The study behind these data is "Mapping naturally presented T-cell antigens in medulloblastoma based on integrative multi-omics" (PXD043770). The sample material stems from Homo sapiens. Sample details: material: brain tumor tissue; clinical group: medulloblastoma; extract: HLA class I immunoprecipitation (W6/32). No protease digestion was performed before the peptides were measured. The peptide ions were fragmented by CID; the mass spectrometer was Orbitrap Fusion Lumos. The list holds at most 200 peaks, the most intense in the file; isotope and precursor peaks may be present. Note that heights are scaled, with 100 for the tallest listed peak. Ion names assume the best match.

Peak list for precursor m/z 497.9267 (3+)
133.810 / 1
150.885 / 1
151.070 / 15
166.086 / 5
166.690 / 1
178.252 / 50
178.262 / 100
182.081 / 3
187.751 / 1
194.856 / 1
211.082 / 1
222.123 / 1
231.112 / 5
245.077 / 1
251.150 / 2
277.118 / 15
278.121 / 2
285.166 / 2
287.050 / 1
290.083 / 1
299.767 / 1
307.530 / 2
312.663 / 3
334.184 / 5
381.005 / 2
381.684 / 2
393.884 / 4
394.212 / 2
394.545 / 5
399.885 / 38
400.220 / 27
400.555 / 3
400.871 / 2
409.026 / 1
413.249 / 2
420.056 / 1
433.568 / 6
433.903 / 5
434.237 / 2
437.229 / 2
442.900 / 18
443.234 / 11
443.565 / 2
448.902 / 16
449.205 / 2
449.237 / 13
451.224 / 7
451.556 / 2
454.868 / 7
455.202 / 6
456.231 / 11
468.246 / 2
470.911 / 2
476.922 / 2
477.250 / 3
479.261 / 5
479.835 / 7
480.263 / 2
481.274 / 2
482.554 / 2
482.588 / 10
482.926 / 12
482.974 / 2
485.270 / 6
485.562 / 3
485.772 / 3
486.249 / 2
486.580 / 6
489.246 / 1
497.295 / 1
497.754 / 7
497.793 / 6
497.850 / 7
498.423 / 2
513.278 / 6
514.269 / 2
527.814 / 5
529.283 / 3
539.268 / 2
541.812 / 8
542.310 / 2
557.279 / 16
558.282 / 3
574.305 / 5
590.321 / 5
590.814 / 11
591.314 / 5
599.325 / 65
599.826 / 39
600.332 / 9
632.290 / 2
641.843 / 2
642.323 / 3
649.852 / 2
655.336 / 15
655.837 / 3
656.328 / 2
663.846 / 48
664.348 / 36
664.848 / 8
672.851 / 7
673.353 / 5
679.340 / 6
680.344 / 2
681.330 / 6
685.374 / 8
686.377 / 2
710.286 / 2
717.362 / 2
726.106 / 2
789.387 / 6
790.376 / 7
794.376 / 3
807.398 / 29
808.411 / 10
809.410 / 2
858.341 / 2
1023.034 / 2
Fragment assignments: y1 +F (166.086); y5 (679.340); y6 +Q (807.398); y7^2 +K (468.246); b2 +RQ (285.166); b4 +GN (456.231); b5 +T (557.279); b6 +K (685.374); b8^2 +QR (485.270); b9^2 +I (541.812); b10^2 +D (599.325); b11^2 +E (663.846); y2-H2O (277.118); y6-H2O (789.387); y6-NH3 (790.376); b5-H2O (539.268); b6-H2O^2 (334.184); b10-H2O^2 (590.321); b10-NH3^2 (590.814); b11-NH3^2 (655.336); a5 (529.283); QRID internal (513.278); y2-H2O+i (278.121); b8^2+i (485.772); b9^2+i (542.310); b5+i (558.282); b10-NH3^2+i (591.314); b10^2+i (599.826); b10^2+2i (600.332); b11-NH3^2+i (655.837); b11^2+i (664.348); b11^2+2i (664.848); y5+i (680.344); b6+i (686.377)
Sequence: RQGNTKQRIDEF
Confidence in the match: 99%
Other possibilities: none found
Modifications: none
Formula: C62H102N22O21
Theoretical neutral mass: 1490.7590 Da
Precursor error: -0.5 ppm
Intensity explained: 43%
Backbone bonds with an ion: 9 of 11
Neutral mass: 1490.758 Da
Order not shown by the fragments: R1-Q2, G3-N4